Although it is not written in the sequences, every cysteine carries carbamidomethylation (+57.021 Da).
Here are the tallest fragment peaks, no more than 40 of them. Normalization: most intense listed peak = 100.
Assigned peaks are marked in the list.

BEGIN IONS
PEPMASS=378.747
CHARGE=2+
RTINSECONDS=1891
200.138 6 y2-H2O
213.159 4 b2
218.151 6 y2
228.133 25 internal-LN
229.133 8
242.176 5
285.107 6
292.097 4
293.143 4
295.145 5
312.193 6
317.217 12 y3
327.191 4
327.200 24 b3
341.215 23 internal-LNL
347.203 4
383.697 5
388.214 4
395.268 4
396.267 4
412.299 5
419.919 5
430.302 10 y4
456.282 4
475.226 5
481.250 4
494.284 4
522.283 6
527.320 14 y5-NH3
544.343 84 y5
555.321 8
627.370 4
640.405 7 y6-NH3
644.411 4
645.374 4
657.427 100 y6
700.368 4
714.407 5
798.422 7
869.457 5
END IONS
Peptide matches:
1) VLNLVAK, fairly confident, 90%
Formula: C35H65N9O9 | Share of listed intensity explained: 70% | Bonds covered: 5 of 6 | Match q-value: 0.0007 | From protein: CheW-like domain-containing protein (NEF87_000979, A0ABY6HMF5) | Location: 165-171 | Taxon: Candidatus Lokiarchaeum | Neutral mass: 755.479 Da

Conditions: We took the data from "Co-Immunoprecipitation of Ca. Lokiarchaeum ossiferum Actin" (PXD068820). The biological material was derived from Candidatus Lokiarchaeum ossiferum. Recorded for this sample: material: formaldehyde-crosslinked cell lysate; treatment: anti-Lokiactin antibody pull-down; extract: immunoprecipitation, on-bead digest. Digested with trypsin. Instrument used: timsTOF HT.